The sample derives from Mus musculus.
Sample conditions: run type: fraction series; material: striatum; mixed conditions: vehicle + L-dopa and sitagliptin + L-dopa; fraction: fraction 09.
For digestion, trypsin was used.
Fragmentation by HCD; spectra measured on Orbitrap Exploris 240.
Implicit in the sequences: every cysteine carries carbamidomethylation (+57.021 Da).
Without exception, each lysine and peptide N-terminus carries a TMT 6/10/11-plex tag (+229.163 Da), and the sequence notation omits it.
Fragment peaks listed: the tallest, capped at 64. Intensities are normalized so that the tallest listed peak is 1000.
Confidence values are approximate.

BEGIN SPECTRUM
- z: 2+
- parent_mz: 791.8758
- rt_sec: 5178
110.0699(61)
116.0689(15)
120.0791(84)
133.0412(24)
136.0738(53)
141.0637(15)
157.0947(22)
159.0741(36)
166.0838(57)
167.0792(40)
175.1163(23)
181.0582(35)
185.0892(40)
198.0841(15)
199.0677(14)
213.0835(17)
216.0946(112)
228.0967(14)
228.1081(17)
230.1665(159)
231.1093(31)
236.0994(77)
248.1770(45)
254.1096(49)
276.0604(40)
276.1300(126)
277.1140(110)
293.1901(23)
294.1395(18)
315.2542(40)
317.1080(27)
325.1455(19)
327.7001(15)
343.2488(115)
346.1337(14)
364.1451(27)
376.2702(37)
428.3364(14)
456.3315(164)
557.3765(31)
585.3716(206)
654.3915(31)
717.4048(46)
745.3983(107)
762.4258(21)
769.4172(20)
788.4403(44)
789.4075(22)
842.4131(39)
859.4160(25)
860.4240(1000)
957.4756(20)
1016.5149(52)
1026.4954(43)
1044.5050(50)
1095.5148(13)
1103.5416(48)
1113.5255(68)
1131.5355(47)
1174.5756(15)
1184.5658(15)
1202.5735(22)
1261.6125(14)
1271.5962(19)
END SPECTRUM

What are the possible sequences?
LLQ[Deamidated]CDPSSASQF
Certainty: 99%

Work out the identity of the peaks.
- 120.0791: immonium F
- 133.0412: immonium C(cam)
- 141.0637: internal SA-H2O
- 157.0947: internal PS-CO
- 159.0741: internal SA
- 166.0838: y(1)
- 167.0792: internal PS-H2O
- 185.0892: internal PS
- 198.0841: internal SQ-H2O
- 213.0835: internal DP
- 216.0946: internal SQ
- 230.1665: cleaved tag
- 276.0604: internal CD
- 276.1300: y(2)-H2O
- 277.1140: y(2)-NH3
- 294.1395: y(2)
- 315.2542: a(1)
- 343.2488: b(1)
- 364.1451: y(3)-NH3
- 428.3364: a(2)
- 456.3315: b(2)
- 557.3765: a(3)
- 585.3716: b(3)
- 717.4048: a(4)
- 745.3983: b(4)
- 842.4131: b(5)-H2O
- 860.4240: b(5)
- 957.4756: b(6)
- 1016.5149: a(7)
- 1026.4954: b(7)-H2O
- 1044.5050: b(7)
- 1103.5416: a(8)
- 1113.5255: b(8)-H2O
- 1131.5355: b(8)
- 1174.5756: a(9)
- 1184.5658: b(9)-H2O
- 1202.5735: b(9)
- 1271.5962: b(10)-H2O

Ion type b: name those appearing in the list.
b1, b2, b3, b4, b5, b6, b7, b8 and b9.

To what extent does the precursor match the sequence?
The deviation from the calculated m/z of 791.8847 is -11.2 ppm.